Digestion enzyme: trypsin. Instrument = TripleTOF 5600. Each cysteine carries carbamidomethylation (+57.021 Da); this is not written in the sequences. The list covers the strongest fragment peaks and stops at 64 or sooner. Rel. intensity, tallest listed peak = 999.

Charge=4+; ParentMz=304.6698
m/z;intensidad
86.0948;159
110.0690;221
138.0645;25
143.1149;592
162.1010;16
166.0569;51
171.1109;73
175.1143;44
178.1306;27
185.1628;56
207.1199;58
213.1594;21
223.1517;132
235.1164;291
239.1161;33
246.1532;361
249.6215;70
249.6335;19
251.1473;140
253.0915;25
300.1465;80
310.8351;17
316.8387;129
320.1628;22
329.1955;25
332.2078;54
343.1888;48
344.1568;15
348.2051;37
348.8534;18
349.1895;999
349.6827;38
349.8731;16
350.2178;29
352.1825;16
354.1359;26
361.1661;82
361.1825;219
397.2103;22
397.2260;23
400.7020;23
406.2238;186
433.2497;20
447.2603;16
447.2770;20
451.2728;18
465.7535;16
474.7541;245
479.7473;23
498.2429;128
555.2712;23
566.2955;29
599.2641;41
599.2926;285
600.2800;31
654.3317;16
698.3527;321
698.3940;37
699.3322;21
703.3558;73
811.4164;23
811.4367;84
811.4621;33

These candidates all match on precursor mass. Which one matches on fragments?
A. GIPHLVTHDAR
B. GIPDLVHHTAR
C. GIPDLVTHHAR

Answer: A
In terms of matched b and y ions, the counts are 14 for A, 5 for B and 5 for C.

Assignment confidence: 99%
Annotation: 86.0948 = imm. L/I | 110.0690 = imm. H | 171.1109 = b2 | 185.1628 = internal LV-CO | 213.1594 = internal LV | 235.1164 = internal PH | 246.1532 = y2 | 249.6215 = y4++ | 251.1473 = internal HL | 253.0915 = internal HD | 300.1465 = y5++ | 316.8387 = y8+++ | 344.1568 = y3-NH3 | 348.2051 = internal IPH | 349.1895 = y9+++ | 349.6827 = y6++ | 350.2178 = internal HLV | 361.1825 = y3 | 397.2260 = y7-H2O++ | 406.2238 = y7++ | 465.7535 = y8-H2O++ | 474.7541 = y8++ | 498.2429 = y4 | 599.2926 = y5 | 698.3527 = y6 | 811.4367 = y7